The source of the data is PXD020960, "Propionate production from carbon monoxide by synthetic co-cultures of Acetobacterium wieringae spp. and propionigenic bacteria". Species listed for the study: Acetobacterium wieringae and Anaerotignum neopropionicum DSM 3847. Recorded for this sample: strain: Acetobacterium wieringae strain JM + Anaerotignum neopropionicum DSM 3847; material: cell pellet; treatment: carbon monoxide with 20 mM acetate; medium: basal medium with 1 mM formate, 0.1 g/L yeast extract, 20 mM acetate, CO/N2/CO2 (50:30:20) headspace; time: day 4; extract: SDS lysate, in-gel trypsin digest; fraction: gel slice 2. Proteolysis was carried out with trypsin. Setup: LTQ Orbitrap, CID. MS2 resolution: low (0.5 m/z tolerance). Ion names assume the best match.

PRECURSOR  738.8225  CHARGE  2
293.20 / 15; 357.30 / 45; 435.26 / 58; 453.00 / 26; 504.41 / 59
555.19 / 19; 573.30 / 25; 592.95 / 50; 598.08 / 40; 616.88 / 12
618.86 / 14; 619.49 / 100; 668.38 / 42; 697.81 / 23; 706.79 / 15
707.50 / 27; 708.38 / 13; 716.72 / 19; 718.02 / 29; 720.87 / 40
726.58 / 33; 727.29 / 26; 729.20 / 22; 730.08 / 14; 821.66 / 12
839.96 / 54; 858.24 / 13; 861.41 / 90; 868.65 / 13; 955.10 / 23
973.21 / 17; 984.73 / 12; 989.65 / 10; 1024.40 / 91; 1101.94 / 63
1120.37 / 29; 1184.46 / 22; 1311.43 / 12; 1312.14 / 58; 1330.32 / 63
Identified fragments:
357.30,y3
504.41,y4
619.49,y5
861.41,y7
1024.40,y8
1184.46,y9
592.95,y9^2
293.20,b2
453.00,b3
858.24,b6
973.21,b7
1120.37,b8
1330.32,b10
598.08,b4-18
727.29,b5-18
Candidates:
1) EYC[Carbamidomethyl]YELDM[Oxidation]PIK, 0.99
Modifications: carbamidomethylation on C3 and oxidation on M8
Theoretical neutral mass: 1475.6313 Da
Precursor error: -0.5 ppm